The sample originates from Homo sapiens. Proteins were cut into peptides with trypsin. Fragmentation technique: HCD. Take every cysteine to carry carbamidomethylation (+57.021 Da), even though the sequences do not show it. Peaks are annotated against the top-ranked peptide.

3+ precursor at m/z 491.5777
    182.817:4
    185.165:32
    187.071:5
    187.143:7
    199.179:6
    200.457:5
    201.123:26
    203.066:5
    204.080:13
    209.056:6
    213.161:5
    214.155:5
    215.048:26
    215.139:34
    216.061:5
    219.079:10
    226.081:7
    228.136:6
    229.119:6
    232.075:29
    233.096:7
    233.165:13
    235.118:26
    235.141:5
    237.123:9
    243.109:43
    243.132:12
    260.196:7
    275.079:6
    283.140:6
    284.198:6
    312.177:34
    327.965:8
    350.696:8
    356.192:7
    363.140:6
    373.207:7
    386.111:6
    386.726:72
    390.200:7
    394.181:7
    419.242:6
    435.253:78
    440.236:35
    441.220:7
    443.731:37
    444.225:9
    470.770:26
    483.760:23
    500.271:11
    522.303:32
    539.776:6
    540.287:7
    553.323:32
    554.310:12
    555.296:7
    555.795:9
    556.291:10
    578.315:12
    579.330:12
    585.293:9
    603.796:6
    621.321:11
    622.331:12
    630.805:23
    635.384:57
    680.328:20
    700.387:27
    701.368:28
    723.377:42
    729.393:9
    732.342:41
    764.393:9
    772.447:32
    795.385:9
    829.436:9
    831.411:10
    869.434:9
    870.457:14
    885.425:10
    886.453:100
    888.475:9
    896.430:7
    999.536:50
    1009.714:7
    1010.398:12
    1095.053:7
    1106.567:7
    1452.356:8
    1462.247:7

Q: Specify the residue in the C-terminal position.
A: Arginine (R).

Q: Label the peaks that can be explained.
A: {"a2": 204.08, "b2": 232.08, "y2": 312.18, "y5++": 350.70, "int(NQL)": 356.19, "int(Q(+0.98)FL)": 390.20, "y3": 440.24, "y7++": 443.73, "y8++": 500.27, "y4": 553.32, "y9-NH3++": 555.80, "y10++": 621.32, "y5": 700.39, "y6": 829.44, "y7-NH3": 869.43, "y7": 886.45, "y8": 999.54}

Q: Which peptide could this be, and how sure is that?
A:
#1 ACNQLGQ(+0.98)FLQHR [98%]